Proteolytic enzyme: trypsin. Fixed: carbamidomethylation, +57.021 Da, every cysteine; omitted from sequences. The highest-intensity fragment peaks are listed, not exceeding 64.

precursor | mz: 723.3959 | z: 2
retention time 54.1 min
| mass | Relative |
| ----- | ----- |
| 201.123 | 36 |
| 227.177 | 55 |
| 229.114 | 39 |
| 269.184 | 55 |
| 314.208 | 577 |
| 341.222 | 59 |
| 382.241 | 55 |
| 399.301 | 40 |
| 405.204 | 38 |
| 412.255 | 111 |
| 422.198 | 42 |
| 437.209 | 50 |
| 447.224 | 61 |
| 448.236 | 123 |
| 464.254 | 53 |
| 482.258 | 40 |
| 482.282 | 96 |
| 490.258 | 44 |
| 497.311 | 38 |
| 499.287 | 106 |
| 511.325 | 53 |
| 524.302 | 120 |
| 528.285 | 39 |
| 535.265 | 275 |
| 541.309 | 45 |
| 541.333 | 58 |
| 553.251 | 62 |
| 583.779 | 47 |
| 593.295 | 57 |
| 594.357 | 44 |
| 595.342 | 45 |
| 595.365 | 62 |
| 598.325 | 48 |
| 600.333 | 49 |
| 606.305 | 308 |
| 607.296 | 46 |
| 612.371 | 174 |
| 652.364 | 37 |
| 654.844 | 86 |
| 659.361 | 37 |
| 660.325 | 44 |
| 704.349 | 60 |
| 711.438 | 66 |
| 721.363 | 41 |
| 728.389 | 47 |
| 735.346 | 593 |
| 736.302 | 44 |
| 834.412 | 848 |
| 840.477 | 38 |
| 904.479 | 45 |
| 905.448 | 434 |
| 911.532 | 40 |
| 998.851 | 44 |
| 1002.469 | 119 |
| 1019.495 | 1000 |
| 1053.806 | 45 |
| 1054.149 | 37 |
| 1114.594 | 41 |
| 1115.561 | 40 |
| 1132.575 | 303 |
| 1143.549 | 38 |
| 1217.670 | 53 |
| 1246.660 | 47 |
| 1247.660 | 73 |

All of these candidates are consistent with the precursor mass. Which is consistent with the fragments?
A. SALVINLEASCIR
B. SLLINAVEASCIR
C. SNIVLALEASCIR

The answer is SLLINAVEASCIR, option B. Ion matches (b and y): 7 for A, 15 for B and 7 for C.

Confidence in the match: 99%
Peak annotations: 201.123 [b2]; 227.177 [int. LL]; 314.208 [b3]; 412.255 [int. LINA]; 448.236 [y3]; 524.302 [b5-NH3]; 535.265 [y4]; 541.333 [b5]; 594.357 [b6-H2O]; 595.342 [b6-NH3]; 606.305 [y5]; 612.371 [b6]; 711.438 [b7]; 735.346 [y6]; 834.412 [y7]; 840.477 [b8]; 905.448 [y8]; 911.532 [b9]; 1002.469 [y9-NH3]; 1019.495 [y9]; 1115.561 [y10-NH3]; 1132.575 [y10]